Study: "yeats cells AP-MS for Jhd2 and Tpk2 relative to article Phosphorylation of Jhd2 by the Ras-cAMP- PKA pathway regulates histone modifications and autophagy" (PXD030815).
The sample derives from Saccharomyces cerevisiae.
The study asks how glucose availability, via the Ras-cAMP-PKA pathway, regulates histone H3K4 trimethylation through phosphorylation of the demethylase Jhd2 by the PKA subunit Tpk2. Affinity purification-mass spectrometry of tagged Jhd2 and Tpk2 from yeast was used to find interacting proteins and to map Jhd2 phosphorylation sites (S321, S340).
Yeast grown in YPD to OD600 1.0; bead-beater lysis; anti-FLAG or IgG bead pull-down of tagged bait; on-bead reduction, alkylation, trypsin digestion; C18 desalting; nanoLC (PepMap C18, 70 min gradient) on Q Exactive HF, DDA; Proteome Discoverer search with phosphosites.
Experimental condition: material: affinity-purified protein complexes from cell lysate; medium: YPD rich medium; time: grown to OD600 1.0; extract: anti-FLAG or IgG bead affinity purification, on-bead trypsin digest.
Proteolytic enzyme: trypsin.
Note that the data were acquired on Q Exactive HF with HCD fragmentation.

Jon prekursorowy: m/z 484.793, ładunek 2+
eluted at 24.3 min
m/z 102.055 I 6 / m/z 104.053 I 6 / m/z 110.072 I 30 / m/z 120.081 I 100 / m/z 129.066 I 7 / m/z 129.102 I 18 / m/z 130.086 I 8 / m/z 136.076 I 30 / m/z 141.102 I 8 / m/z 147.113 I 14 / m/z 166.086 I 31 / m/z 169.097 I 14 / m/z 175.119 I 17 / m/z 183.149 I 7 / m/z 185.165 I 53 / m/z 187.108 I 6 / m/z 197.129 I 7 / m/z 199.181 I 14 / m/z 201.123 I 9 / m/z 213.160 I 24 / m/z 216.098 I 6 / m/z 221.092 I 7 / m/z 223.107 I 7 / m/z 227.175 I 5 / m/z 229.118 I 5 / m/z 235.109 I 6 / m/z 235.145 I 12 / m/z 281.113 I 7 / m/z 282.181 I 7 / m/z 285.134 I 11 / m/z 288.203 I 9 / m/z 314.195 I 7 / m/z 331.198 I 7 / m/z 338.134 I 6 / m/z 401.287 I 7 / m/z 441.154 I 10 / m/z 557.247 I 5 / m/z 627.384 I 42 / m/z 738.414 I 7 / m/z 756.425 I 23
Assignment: VIEPEIIR (55%); or VIPEEIIR (20%)
Peak assignments, taking the likeliest candidate: 102.055 (imm. E), 175.119 (y1), 185.165 (a2), 213.160 (b2), 288.203 (y2), 314.195 (y5(2+)), 401.287 (y3), 627.384 (y5), 738.414 (y6-H2O), 756.425 (y6)